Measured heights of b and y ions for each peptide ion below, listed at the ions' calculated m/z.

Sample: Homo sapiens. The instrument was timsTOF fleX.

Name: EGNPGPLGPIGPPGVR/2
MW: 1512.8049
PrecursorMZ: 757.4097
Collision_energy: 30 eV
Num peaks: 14
301.114 359 b(3)
398.167 504 b(4)
455.188 734 b(5)
525.314 615 y(5)
582.336 572 y(6)
665.325 188 b(7)
792.473 427 y(8)
849.494 999 y(9)
962.578 239 y(10)
989.505 384 b(11)
1059.631 376 y(11)
1116.652 171 y(12)
1213.705 393 y(13)
1339.700 418 b(15)

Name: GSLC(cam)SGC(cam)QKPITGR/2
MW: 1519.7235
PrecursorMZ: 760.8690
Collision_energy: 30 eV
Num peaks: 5
232.140 999 y(2)
333.188 250 y(3)
446.272 285 y(4)
543.325 440 y(5)
671.420 690 y(6)

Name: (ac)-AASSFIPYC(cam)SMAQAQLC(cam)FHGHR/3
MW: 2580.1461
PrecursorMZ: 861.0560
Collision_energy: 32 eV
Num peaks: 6
619.309 999 b(6)
627.301 559 y(10)^2+
662.820 82 y(11)^2+
728.340 871 y(12)^2+
851.872 678 y(14)^2+
1038.472 742 y(17)^2+

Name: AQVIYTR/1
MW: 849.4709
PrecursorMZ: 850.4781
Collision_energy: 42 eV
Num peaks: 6
200.103 420 b(2)
299.171 999 b(3)
412.255 285 b(4)
439.230 404 y(3)
552.314 666 y(4)
575.319 317 b(5)

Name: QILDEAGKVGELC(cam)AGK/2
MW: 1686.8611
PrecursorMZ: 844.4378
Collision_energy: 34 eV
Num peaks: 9
355.234 776 b(3)
677.329 999 y(6)
734.350 681 y(7)
833.419 870 y(8)
954.525 681 b(9)
961.514 588 y(9)
1018.535 494 y(10)
1089.572 588 y(11)
1333.642 106 y(13)

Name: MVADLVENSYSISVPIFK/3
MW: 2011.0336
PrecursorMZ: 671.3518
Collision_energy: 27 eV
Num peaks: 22
231.116 505 b(2)
294.181 964 y(2)
302.153 788 b(3)
402.255 776 y(7)^2+
417.180 952 b(4)
445.771 834 y(8)^2+
504.318 916 y(4)
527.303 999 y(9)^2+
530.264 881 b(5)
603.386 846 y(5)
629.333 564 b(6)
690.419 811 y(6)
741.896 788 y(13)^2+
758.375 646 b(7)
803.503 341 y(7)
872.418 564 b(8)
890.535 858 y(8)
891.470 834 y(16)^2+
959.450 294 b(9)
1053.598 458 y(9)
1209.546 693 b(11)
1383.715 306 y(12)

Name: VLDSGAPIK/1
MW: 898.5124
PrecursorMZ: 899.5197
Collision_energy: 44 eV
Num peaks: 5
357.250 999 y(3)
543.277 412 b(6)
572.340 468 y(6)
640.330 391 b(7)
753.414 175 b(8)

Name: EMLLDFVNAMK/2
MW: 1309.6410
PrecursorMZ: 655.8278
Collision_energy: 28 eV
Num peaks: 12
261.090 740 b(2)
374.174 705 b(3)
463.233 811 y(4)
487.258 447 b(4)
562.302 505 y(5)
602.285 306 b(5)
709.370 564 y(6)
749.354 447 b(6)
824.397 999 y(7)
848.422 858 b(7)
937.481 881 y(8)
1050.565 905 y(9)

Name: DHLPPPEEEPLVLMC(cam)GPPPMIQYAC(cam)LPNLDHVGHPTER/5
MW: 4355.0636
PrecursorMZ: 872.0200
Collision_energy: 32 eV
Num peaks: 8
366.177 462 b(3)
677.338 190 b(12)^2+
696.342 743 y(6)
799.400 537 b(14)^2+
822.899 528 y(14)^2+
858.418 702 y(15)^2+
939.949 413 y(16)^2+
1175.568 999 b(21)^2+

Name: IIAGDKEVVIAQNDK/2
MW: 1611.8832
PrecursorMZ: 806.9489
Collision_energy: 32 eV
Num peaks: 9
376.183 989 y(3)
575.278 652 y(5)
598.356 999 b(6)
727.398 591 b(7)
787.431 530 y(7)
826.467 469 b(8)
886.499 92 y(8)
1015.542 550 y(9)
1038.619 347 b(10)